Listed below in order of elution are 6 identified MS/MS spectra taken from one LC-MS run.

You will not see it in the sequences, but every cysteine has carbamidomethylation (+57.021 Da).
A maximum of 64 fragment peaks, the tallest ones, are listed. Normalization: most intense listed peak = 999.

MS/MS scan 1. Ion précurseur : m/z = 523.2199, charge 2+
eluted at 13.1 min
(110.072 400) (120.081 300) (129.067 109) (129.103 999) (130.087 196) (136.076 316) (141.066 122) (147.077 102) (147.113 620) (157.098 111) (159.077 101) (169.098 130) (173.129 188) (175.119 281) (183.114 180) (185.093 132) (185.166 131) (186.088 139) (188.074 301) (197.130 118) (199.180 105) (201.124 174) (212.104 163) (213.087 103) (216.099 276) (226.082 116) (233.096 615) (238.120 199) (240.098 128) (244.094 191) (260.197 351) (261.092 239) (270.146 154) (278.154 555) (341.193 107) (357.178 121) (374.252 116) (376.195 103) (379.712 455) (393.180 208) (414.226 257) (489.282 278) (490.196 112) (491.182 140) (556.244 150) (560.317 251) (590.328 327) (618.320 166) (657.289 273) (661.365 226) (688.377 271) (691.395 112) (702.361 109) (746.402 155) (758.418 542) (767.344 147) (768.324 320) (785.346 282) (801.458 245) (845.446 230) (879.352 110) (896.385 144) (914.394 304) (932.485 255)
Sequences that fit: {"MEQTYDMK": "high, 99%"}
Calculated monoisotopic mass: 1044.4256 Da; Bonds covered: 7 of 7; Species: Danio rerio
Peak identities: y1-H2O 129.103; y1 147.113; a2 233.096; y2 278.154; y6-NH3 768.324; immonium Y 136.076; y7 914.394; y6 785.346; y5 657.289; b2 261.092; y3 393.180; y1-NH3 130.087; y4 556.244; y6-H2O 767.344; y7-H2O 896.385; b4 490.196

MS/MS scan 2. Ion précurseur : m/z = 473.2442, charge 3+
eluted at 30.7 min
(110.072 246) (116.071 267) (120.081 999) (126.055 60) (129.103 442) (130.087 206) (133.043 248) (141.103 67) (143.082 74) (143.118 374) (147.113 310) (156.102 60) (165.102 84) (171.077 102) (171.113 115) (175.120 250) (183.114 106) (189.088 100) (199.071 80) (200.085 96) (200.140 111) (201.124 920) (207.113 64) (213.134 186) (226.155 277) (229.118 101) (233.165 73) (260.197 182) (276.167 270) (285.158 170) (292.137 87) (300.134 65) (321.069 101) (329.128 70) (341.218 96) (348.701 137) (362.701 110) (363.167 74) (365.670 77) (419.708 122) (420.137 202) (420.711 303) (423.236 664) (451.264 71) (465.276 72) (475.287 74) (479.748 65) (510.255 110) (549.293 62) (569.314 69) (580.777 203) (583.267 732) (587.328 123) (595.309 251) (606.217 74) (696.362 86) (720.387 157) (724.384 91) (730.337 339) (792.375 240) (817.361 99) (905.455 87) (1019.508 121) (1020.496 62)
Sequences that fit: {"DLGINLSDKDAEK": "fairly high, 90%"}
Calculated monoisotopic mass: 1416.7096 Da; Bonds covered: 5 of 12; Species: Danio rerio
Peak identities: a2 201.124; y1-H2O 129.103; y1 147.113; y11^2 595.309; y7 792.375; y1-NH3 130.087; int GIN 285.158; y9 1019.508; y9^2 510.255; b2 229.118; int INL 341.218; y8 905.455; b7-NH3 696.362

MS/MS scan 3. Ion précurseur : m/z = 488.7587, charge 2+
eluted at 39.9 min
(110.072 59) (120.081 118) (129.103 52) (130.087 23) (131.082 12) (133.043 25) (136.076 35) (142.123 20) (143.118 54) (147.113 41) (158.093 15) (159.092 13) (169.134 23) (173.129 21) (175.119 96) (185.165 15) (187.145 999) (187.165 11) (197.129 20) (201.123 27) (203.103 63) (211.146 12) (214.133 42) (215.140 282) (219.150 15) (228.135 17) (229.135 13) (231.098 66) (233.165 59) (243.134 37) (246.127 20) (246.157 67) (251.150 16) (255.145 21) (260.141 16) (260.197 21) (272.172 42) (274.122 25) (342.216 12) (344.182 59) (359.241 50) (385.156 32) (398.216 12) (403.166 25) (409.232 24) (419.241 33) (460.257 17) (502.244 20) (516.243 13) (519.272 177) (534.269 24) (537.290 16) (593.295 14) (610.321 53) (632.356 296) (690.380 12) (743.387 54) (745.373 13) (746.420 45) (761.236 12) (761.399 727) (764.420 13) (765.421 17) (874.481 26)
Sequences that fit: {"TEIVDFPR": "fairly high, 90%"}
Calculated monoisotopic mass: 975.5025 Da; Bonds covered: 6 of 7; Species: Danio rerio
Peak identities: immonium F 120.081; y1 175.119; b2 231.098; a2 203.103; b3 344.182; y6 746.420; y2 272.172; y3 419.241; y4 534.269; y2-NH3 255.145; y1-NH3 158.093

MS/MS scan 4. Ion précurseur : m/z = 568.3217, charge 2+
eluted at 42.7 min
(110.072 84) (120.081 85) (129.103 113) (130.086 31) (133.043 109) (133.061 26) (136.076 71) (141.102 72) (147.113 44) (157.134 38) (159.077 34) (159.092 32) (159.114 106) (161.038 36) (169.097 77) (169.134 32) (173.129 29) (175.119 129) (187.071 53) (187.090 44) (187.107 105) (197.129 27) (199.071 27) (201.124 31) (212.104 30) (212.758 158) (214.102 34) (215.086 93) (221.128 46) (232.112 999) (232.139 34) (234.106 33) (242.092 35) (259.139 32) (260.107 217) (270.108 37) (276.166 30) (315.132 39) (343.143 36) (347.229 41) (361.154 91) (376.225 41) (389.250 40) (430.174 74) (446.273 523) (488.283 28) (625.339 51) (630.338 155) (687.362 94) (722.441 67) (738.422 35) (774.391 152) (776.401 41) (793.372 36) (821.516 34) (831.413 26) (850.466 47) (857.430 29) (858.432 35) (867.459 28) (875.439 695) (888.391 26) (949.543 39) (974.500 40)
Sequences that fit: {"ADQVYIVLSK": "fairly high, 90%"}
Calculated monoisotopic mass: 1134.6285 Da; Bonds covered: 5 of 9; Species: Danio rerio
Peak identities: y1-H2O 129.103; immonium Y 136.076; y6 722.441; b2 187.071; y1 147.113; y3 347.229; b3 315.132; y7 821.516; a2 159.077; y1-NH3 130.086

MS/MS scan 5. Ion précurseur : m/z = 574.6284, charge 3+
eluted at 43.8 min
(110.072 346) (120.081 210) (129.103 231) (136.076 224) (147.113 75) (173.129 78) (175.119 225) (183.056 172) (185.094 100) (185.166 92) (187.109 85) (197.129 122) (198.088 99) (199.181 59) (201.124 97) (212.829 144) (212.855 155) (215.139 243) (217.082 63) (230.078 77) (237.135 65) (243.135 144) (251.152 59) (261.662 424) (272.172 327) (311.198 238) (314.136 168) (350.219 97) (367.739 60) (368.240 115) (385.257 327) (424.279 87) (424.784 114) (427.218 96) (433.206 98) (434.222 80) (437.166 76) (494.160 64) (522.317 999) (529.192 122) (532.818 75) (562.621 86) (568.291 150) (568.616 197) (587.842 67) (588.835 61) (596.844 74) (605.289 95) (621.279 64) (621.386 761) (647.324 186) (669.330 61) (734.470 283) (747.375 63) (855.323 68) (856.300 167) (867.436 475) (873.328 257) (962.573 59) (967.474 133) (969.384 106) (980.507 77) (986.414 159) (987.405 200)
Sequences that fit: {"ELVSPSELPTEEVHR": "fairly high, 90%"}
Calculated monoisotopic mass: 1720.8632 Da; Bonds covered: 6 of 14; Species: Danio rerio
Peak identities: y7 867.436; immonium H 110.072; a2 215.139; y1 175.119; precursor-H2O^3 568.616; y11^2 647.324; b2 243.135; y7^2 434.222; y8 980.507; y5 669.330

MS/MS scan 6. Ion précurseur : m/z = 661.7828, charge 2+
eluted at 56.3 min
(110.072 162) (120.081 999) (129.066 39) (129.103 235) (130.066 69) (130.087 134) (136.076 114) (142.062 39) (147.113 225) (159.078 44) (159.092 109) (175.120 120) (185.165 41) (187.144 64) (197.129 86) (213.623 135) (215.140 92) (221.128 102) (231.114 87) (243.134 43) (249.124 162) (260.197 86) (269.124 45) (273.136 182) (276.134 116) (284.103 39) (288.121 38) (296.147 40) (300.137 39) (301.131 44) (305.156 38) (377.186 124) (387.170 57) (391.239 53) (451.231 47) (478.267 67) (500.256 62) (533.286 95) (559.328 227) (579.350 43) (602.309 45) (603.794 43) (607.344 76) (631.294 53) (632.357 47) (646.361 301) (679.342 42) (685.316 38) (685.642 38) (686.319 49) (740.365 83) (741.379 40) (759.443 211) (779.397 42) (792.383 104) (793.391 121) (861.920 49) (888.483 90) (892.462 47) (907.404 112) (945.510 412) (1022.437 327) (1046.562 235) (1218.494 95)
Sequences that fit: {"NWDDCVTWAR": "high, 99%"}
Calculated monoisotopic mass: 1321.5510 Da; Bonds covered: 6 of 9; Species: Danio rerio
Peak identities: y8 1022.437; a2 273.136; y1 175.120; y7 907.404; immonium W 159.092; y6 792.383; y4 533.286; y5 632.357; b2 301.131; b2-NH3 284.103
Further peaks fit a co-eluting peptide: GAFTGEISPAMIK, 2+, precursor 661.34. Ions: b2 129.066; y1 147.113; y2 260.197; b3 276.134; b4 377.186; y3 391.239; y5 559.328; y6 646.361; y7 759.443; y8 888.483; y9 945.510; y10 1046.562

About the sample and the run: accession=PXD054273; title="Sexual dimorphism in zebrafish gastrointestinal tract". This one is from Danio rerio. The sample: material: gastrointestinal tract. Proteolysis: trypsin. The instrument was Q Exactive HF, and the fragmentation method was HCD.